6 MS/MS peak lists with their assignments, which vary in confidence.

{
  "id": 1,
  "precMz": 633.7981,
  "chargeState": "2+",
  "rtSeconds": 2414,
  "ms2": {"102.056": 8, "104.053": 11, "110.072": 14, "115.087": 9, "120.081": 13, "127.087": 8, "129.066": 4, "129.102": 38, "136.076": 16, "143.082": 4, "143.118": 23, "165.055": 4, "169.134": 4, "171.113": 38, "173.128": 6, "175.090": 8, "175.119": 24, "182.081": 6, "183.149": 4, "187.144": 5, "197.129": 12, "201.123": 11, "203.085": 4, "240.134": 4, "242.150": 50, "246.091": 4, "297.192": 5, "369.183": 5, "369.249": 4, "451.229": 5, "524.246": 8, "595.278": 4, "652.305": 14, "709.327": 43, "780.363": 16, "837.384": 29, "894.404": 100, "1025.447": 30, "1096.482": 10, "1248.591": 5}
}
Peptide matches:
#1 GLAMGGAGGASFDR | 0.99
Fragment assignments: 894.404 (y10), 242.150 (b3), 709.327 (y7), 171.113 (b2), 1025.447 (y11), 837.384 (y9), 175.119 (y1), 143.118 (a2), 780.363 (y8), 652.305 (y6), 120.081 (imm F), 104.053 (imm M), 1096.482 (y12), 175.090 (internal AM-CO), 524.246 (y4), 246.091 (internal MGG), 129.066 (internal GA), 595.278 (y5), 203.085 (internal AM)

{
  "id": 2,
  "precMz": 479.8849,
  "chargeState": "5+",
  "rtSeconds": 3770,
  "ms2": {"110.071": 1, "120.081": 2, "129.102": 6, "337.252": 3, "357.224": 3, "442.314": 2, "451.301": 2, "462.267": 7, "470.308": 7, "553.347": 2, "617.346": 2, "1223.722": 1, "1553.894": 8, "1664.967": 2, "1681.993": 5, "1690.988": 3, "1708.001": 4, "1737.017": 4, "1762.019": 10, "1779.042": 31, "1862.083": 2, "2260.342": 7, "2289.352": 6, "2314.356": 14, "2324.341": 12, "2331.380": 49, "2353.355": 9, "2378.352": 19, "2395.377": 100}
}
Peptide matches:
#1 RVTIM(+15.99)PKDIQLARRIRGERA | 0.90
Fragment assignments: 2395.377 (precursor), 1779.042 (y15), 1762.019 (y15-NH3), 1553.894 (y13), 470.308 (b4), 1681.993 (y14), 357.224 (b3), 1862.083 (y16-CH4SO), 442.314 (a4), 1664.967 (y14-NH3), 553.347 (b5-CH4SO), 617.346 (b5), 120.081 (b2-NH3^2)

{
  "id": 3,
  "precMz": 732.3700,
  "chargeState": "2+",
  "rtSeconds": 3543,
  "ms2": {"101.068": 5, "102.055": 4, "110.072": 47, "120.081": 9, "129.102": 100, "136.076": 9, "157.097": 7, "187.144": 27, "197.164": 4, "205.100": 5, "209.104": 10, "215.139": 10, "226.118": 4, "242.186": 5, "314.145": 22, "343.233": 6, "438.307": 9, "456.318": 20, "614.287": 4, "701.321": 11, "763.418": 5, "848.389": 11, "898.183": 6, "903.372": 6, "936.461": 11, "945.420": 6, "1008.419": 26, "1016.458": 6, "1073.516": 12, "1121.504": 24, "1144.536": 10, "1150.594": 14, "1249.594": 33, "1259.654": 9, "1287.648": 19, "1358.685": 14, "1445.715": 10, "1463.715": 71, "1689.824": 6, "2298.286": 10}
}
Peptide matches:
#1 TLKLC(+57.02)FSTAQHAS | 0.99
Fragment assignments: 110.072 (imm H), 1249.594 (y11), 187.144 (a2), 1008.419 (y9), 1121.504 (y10), 314.145 (y3), 456.318 (b4), 1287.648 (b11), 1150.594 (b10), 1358.685 (b12), 701.321 (y7), 848.389 (y8), 209.104 (internal HA), 215.139 (b2), 1259.654 (a11), 120.081 (imm F), 438.307 (b4-H2O), 343.233 (b3), 763.418 (b6), 242.186 (internal LK), 614.287 (y6)

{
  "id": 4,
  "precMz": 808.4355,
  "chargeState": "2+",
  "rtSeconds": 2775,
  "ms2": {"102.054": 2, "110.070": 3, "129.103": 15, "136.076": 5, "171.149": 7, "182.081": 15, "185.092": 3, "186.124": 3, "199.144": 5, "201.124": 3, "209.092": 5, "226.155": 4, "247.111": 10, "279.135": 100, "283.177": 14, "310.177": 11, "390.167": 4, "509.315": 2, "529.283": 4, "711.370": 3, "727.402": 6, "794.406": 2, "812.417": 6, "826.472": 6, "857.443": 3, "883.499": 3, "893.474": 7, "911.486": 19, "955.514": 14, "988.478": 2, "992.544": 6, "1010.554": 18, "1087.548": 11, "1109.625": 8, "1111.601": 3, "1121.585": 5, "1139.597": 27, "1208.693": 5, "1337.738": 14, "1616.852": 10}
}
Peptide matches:
#1 VVPSPKVSDTVVEPY | 0.90
Fragment assignments: 279.135 (y2), 1010.554 (b10), 182.081 (y1), 1337.738 (b13), 1109.625 (b11), 171.149 (a2), 992.544 (b10-H2O), 199.144 (b2), 1208.693 (b12), 136.076 (imm Y), 390.167 (y3-H2O), 226.155 (internal PK), 185.092 (internal PS), 201.124 (internal TV), 102.054 (imm E)

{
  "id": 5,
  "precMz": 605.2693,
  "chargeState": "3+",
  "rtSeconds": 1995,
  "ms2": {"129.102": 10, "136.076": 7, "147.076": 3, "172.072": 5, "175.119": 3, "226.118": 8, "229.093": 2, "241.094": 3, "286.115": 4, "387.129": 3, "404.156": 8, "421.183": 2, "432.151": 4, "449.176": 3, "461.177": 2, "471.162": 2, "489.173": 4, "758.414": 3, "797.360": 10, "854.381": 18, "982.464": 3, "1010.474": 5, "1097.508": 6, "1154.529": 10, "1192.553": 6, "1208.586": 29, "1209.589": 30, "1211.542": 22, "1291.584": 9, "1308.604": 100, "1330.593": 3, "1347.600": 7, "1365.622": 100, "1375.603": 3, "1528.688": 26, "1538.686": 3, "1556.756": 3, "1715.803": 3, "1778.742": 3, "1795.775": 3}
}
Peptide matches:
#1 GGGNYGPGGSGGSGGYGGRSR | 0.90
Fragment assignments: 1365.622 (y16), 1308.604 (y15), 1528.688 (y17), 1211.542 (y14), 1154.529 (y13), 1291.584 (y15-NH3), 136.076 (imm Y), 1097.508 (y12), 172.072 (b3), 1010.474 (y11), 489.173 (b6-NH3), 432.151 (b5-NH3), 286.115 (b4), 175.119 (y1), 449.176 (b5), 421.183 (a5), 229.093 (internal GGN)

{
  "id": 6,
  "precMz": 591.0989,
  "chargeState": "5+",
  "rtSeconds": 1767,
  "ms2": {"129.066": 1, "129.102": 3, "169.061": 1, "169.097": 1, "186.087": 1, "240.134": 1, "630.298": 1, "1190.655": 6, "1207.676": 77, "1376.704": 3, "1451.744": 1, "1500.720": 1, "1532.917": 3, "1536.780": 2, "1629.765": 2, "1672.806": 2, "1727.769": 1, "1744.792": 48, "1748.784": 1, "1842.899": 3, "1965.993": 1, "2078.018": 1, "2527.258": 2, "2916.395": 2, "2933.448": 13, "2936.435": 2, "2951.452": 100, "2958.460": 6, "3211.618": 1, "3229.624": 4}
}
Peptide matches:
#1 VQRDMVQETQREEDHRREGLQVGR | 0.60
Fragment assignments: 2951.452 (precursor), 1207.676 (y10), 1744.792 (b14), 1190.655 (y10-NH3), 1629.765 (b13), 1965.993 (y16), 1451.744 (y12), 2078.018 (y17-NH3), 1727.769 (b14-NH3), 630.298 (b5), 1500.720 (b12)

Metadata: The sample material stems from Mus musculus. The peptides were not produced by a protease digestion step. For these measurements the instrument was Q Exactive.